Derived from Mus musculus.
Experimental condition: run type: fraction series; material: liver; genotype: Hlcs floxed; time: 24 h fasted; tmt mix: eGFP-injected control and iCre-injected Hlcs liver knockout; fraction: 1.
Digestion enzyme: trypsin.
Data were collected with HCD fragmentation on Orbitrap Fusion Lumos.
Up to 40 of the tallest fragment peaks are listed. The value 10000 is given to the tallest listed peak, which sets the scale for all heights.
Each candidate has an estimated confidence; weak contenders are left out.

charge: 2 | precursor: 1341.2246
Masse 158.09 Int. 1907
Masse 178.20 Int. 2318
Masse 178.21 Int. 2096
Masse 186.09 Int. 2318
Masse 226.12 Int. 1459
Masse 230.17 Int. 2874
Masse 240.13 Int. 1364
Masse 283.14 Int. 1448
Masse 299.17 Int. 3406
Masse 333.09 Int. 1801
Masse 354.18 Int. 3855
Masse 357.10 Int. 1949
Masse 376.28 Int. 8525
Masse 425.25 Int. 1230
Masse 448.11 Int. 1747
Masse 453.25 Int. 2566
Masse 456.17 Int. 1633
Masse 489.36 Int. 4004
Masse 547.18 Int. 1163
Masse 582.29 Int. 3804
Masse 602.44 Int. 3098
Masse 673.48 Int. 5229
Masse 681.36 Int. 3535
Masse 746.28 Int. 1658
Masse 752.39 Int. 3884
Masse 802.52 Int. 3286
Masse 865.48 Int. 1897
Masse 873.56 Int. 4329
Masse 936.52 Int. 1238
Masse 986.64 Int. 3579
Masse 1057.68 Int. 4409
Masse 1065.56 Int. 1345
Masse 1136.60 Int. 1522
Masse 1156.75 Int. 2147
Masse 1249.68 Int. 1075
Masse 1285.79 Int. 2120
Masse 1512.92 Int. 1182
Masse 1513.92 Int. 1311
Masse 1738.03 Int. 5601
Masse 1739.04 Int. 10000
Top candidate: NAIDDGC[Carbamidomethyl]VVPGAGAVEVALAEALIK[TMT6plex]
Assignment confidence: 99%
Chemical formula: C114[13C]4H198N29[15N]O38S; Theoretical neutral mass: 2680.4309 Da; Precursor mass error: +1.4 ppm; Explained intensity: 74%; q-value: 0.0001; Protein: T-complex protein 1 subunit zeta (Cct6a, P80317); Location: 400-424; Species: Mus musculus; Observed mass: 2680.435 Da; Order taken from the database: N1-A2, D4-C7, P10-A12, G13-V15
Fragment matches: a2+ = 158.09, b2+ = 186.09, internal PGA = 226.12, cleaved tag = 230.17, internal PGAG = 283.14, b3+ = 299.17, internal DGC[Carbamidomethyl] = 333.09, internal PGAGA = 354.18, y1+ = 376.28, internal DDGC[Carbamidomethyl] = 448.11, internal PGAGAV = 453.25, y2+ = 489.36, y3+ = 602.44, y4+ = 673.48, b7+ = 746.28, y5+ = 802.52, y6+ = 873.56, y7+ = 986.64, y8+ = 1057.68, y9+ = 1156.75, y10+ = 1285.79, y13+ = 1512.92, y13+ isotope = 1513.92, y16+ = 1738.03, y16+ isotope = 1739.04